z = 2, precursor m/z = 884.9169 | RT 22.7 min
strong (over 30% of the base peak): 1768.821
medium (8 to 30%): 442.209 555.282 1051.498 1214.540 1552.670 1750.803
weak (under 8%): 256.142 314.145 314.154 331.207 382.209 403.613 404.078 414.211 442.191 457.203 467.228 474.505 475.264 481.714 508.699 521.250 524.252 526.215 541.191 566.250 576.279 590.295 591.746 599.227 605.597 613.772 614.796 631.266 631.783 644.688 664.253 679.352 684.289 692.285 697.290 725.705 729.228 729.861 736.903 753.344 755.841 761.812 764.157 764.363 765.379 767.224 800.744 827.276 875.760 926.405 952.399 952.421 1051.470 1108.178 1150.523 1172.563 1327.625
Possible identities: {"GGQAQIYVM(ox)NTDGSGVR": 0.99}
Elemental formula: C72H117N23O27S; Calculated monoisotopic mass: 1767.8210 Da; Mass error: -1.0 ppm; From protein: Tol-Pal system protein TolB (tolB, Q9A3H4); Residues: 310-326; Species: Caulobacter vibrioides
Ion assignments: 331.21 (y3); 475.26 (y5); 590.30 (y6); 952.42 (y9); 1051.47 (y10); 1214.54 (y11); 1327.63 (y12); 314.15 (b4); 442.21 (b5); 555.28 (b6); 414.21 (a5); 1768.82 (prec)

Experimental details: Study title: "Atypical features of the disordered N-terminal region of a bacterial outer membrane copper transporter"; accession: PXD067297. The sample derives from Caulobacter vibrioides NA1000. Conditions of this sample: strain: NA1000; medium: PYE. Digestion enzyme: trypsin. Recorded on timsTOF Pro.